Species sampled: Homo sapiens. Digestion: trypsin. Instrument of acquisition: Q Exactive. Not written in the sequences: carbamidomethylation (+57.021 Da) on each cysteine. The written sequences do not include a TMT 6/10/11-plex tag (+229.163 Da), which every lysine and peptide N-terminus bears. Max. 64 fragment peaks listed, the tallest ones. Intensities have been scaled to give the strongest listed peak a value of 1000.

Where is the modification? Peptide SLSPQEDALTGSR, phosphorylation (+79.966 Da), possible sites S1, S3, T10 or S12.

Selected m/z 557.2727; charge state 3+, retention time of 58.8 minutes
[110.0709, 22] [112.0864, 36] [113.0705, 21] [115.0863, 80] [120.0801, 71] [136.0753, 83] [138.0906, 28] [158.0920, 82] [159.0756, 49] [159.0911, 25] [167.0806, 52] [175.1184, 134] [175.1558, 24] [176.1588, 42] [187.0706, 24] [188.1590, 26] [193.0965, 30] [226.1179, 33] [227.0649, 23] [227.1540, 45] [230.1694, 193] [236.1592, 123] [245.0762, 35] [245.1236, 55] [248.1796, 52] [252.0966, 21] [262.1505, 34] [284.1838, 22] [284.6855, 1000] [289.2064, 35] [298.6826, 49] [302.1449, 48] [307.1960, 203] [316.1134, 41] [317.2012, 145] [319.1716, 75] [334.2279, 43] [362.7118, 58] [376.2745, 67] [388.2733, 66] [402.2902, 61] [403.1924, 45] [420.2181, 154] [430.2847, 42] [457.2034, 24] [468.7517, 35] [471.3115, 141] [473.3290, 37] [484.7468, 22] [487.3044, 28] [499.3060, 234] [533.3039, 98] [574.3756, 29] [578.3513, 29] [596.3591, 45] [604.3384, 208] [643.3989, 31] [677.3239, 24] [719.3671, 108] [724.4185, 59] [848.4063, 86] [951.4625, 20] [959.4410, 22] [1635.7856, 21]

It sits on S3: SLS[+79.9663]PQEDALTGSR. Placement on S3 fits b1 at 317.2012 and b2 at 430.2847; placement on S1 does not. Supporting ion data: y4 at 420.2181, y6 at 604.3384 and y7 at 719.3671. Fit: S3, not T10. Placement on S3 fits y4 at 420.2181, y6 at 604.3384 and y7 at 719.3671; placement on S12 does not.

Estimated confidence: 99%
Peak labels: 175.12 (y1) | 262.15 (y2) | 319.17 (y3) | 420.22 (y4) | 533.30 (y5) | 604.34 (y6) | 719.37 (y7) | 848.41 (y8) | 317.20 (b1) | 430.28 (b2) | 158.09 (y1-NH3) | 245.12 (y2-NH3) | 302.14 (y3-NH3) | 403.19 (y4-NH3) | 959.44 (y9-NH3) | 499.31 (b3-H3PO4) | 596.36 (b4-H3PO4) | 724.42 (b5-H3PO4) | 289.21 (a1) | 402.29 (a2) | 316.11 (int. EDA) | 112.09 (immonium R-NH3) | 230.17 (cleaved tag)